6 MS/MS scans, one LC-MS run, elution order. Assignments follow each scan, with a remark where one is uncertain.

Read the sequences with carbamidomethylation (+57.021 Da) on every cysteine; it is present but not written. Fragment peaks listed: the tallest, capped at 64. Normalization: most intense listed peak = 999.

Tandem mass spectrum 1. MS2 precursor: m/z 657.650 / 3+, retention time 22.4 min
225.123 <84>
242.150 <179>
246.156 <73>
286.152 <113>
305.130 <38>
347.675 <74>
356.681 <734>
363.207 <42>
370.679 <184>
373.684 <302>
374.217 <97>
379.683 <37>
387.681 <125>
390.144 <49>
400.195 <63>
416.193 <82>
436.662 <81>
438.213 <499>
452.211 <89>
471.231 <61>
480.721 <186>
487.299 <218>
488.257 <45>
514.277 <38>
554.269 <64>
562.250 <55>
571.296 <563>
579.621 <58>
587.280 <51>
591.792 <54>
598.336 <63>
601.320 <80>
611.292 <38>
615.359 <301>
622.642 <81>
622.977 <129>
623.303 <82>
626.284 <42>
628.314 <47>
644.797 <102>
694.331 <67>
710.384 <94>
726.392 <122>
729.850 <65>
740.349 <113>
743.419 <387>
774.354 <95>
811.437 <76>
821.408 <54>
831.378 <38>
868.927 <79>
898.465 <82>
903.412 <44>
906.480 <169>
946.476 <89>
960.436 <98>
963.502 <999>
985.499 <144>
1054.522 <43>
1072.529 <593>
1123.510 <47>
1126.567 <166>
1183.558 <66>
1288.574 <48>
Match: NNGQVAVN(+0.98)GASHGYPVEEK
P(correct): 0.60
Other contenders: none found
Matched peaks:
y11^2+: 587.280
y5: 601.320
y12^2+: 644.797
y13^2+: 694.331
y14^2+: 729.850
y7: 821.408
y12: 1288.574

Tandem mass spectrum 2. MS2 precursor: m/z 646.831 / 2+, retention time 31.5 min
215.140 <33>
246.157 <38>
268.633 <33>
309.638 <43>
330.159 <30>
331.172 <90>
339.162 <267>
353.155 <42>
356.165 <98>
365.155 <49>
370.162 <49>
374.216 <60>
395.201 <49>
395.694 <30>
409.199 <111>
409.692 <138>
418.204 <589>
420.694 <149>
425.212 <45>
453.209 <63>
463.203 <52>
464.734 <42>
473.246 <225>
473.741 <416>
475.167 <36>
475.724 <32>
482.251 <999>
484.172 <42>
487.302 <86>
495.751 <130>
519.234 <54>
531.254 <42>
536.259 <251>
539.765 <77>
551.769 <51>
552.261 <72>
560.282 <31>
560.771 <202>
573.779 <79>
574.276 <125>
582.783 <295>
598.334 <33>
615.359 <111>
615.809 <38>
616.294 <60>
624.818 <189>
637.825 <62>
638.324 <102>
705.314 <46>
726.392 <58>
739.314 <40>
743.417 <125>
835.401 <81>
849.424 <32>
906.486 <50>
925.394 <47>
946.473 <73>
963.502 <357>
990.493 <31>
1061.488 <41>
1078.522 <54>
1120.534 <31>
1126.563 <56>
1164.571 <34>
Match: unassigned

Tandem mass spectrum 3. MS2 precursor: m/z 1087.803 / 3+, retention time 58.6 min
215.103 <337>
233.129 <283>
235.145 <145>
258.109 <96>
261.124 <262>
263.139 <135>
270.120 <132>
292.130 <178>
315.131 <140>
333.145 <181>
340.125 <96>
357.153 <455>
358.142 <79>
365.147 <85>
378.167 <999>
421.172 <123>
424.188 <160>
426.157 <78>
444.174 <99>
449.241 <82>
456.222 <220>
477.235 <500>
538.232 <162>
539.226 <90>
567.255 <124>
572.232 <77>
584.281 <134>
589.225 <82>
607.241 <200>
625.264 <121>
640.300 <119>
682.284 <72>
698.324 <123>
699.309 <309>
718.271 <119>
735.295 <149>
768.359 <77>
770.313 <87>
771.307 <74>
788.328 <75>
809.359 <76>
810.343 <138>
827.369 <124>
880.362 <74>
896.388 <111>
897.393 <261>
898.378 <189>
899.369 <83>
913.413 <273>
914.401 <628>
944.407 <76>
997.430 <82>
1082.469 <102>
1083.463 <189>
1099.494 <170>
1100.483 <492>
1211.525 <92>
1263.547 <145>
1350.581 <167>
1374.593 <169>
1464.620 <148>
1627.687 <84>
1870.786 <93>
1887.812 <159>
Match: DVYVYQEGEQYPYYNSYWSQN(+0.98)QVSNH
P(correct): 0.95
Other contenders: none found
Molecular formula: C148H193N35O50
Matched intensity: 80%
Bonds covered: 21 of 25
Organism: Galleria mellonella
Residues the ladder does not order: D1-V2, G8-E9, P12-Y13, N25-H26
Matched peaks:
b2: 215.103
internal-YP-CO: 233.129
internal-VY-CO: 235.145
internal-QE: 258.109
internal-YP: 261.124
internal-VY: 263.139
y2: 270.120
internal-YQ: 292.130
internal-QEG: 315.131
y3-NH3: 340.125
y3: 357.153
internal-YNS: 365.147
b3: 378.167
internal-YQE: 421.172
internal-YPY: 424.188
internal-QEGE: 444.174
a4: 449.241
y4: 456.222
b4: 477.235
internal-PYYN: 538.232
y5-NH3: 567.255
y5: 584.281
internal-PYYNS: 625.264
b5: 640.300
y6-NH3: 682.284
y6: 699.309
b6: 768.359
internal-PYYNSY: 788.328
y7-H2O: 809.359
y7-NH3: 810.343
y7: 827.369
y8-H2O: 896.388
b7: 897.393
y8: 914.401
y15^2+: 944.407
y9-H2O: 1082.469
b9: 1083.463
y9: 1100.483
b10: 1211.525
y10: 1263.547
y11: 1350.581
b11: 1374.593
y12: 1464.620
y13: 1627.687
y15-NH3: 1870.786
y15: 1887.812

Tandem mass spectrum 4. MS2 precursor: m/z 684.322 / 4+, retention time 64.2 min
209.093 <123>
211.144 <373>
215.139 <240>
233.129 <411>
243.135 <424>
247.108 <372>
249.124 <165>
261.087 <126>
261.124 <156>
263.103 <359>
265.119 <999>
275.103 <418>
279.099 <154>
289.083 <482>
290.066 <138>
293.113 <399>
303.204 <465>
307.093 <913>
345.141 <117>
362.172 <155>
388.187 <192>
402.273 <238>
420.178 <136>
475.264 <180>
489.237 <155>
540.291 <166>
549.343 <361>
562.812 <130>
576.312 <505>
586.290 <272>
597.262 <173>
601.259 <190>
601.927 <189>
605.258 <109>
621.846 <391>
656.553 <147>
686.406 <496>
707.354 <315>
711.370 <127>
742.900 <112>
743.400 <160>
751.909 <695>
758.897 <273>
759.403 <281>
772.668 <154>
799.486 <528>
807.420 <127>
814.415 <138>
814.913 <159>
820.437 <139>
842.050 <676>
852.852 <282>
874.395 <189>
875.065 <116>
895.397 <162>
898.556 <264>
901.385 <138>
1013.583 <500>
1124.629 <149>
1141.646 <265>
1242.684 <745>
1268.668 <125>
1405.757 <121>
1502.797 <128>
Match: unknown

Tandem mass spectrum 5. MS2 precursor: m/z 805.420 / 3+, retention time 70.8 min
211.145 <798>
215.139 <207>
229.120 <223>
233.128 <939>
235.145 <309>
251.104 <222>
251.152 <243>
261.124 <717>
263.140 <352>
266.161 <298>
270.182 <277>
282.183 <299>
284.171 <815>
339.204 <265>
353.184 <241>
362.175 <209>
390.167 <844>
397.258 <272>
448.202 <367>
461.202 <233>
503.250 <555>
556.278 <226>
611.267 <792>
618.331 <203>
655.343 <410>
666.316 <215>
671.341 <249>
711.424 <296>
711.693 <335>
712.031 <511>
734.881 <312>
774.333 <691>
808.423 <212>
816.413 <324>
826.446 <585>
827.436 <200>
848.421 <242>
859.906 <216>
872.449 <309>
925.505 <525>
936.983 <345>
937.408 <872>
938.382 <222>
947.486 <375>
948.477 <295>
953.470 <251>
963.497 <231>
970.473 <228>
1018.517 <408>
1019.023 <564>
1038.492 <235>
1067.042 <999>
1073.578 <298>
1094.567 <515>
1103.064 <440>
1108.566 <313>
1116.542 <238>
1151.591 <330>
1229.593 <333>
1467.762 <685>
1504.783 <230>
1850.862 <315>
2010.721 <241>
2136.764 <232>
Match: IPAPYEIYPYLFVDSNILHK and a sodium ion in place of a proton (+21.982 Da), position not fixed by the fragments
P(correct): 0.90
Other contenders: none found
Organism: Galleria mellonella
Matched peaks:
b2: 211.145
y2-H2O: 266.161
b3: 282.183
y2: 284.171
internal-PYE: 390.167
y3: 397.258
internal-APYE: 461.202
internal-PYEI: 503.250
internal-PYEIY: 666.316
b6: 671.341
y6: 711.424
y17^3+: 711.693
y17^3+ isotope: 712.031
y7: 848.421
y15^2+: 936.983
b8: 947.486
y16^2+: 1018.517
y16^2+ isotope: 1019.023
y17^2+: 1067.042
y9: 1094.567
b12: 1467.762

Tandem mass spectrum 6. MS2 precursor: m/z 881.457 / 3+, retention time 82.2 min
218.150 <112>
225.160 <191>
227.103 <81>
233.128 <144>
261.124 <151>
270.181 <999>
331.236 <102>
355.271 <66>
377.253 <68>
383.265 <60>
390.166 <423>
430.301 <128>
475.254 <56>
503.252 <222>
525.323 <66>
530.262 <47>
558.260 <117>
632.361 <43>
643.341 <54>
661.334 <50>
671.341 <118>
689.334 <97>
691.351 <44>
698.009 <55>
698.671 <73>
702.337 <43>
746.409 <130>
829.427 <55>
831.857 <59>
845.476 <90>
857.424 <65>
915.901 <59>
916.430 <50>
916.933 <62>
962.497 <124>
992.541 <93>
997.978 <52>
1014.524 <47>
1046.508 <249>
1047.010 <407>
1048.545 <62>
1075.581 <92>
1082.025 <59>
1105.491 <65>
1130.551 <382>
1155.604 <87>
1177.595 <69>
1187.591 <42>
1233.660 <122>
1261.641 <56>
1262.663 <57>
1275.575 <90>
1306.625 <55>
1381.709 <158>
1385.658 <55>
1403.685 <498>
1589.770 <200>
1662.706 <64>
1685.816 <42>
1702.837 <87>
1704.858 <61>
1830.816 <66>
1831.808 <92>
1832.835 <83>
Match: GIVLPAPYEIWPEYFVNSDVLAK plus a sodium ion in place of a proton (+21.982 Da), site not determined
P(correct): 0.90
Other contenders: none found
Organism: Galleria mellonella
Matched peaks:
y2: 218.150
internal-PY-CO: 233.128
internal-PY: 261.124
b3: 270.181
y3: 331.236
a4: 355.271
b4: 383.265
internal-PYE: 390.166
y4: 430.301
internal-PYEI: 503.252
internal-PAPYE: 558.260
y6: 632.361
internal-PAPYEI: 671.341
internal-PYEIW: 689.334
y12^2+: 702.337
y7: 746.409
y8: 845.476
y9: 992.541
y16^2+: 997.978
y17^2+: 1046.508
y17^2+ isotope: 1047.010
y18^2+: 1082.025
y19^2+: 1130.551
y10: 1155.604
y11: 1306.625
y12-H2O: 1385.658
y12: 1403.685
y13: 1589.770
y14-NH3: 1685.816
y14: 1702.837

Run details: Biological source: Galleria mellonella. The enzyme used for digestion was trypsin. These spectra were measured on Q Exactive HF.